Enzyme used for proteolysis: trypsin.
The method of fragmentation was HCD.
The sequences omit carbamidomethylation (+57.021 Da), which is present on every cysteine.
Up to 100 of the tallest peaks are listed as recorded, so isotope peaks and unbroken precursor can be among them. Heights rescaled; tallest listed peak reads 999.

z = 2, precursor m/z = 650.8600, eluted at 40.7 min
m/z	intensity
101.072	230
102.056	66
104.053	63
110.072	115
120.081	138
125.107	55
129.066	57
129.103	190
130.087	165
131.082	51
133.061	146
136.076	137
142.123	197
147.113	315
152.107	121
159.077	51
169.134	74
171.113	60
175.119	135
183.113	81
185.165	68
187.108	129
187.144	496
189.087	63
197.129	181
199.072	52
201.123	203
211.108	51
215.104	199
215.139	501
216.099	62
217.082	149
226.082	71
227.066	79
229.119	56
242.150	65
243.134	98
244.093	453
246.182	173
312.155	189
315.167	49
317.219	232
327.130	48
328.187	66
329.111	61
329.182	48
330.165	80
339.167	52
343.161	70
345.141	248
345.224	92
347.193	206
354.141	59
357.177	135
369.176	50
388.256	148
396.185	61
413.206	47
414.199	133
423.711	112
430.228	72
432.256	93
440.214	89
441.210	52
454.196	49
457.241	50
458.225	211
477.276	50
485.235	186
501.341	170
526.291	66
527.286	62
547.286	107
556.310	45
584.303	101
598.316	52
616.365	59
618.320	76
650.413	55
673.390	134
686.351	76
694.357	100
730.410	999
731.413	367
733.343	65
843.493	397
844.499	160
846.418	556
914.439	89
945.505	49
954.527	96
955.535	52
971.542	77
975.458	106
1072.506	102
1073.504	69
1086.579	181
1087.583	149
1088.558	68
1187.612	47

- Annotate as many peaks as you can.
  immonium Q	101.072
y1-H2O	129.103
y1-NH3	130.087
y1	147.113
a2	187.144
b2-H2O	197.129
b2	215.139
int AAV	242.150
y2	246.182
b3-H2O	312.155
y3	317.219
int TDQ-H2O	327.130
b3	330.165
int LGGD	343.161
int TDQ	345.141
int DQL	357.177
y4	388.256
int DQLG	414.199
a4	430.228
b4-H2O	440.214
b4	458.225
y10-H2O++	477.276
y5	501.341
y6	616.365
y7	673.390
y8	730.410
y8 iso1	731.413
y9	843.493
y9 iso1	844.499
y10-NH3	954.527
y10-NH3 iso1	955.535
y11	1086.579
y11 iso1	1087.583

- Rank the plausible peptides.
  - LTDQLGGDLAAVK (confident, 99%)

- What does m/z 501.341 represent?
  At m/z 501.341 the ion is y5, which denotes the last 5 residues (LAAVK), charge 1+.

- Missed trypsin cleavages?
  There are none.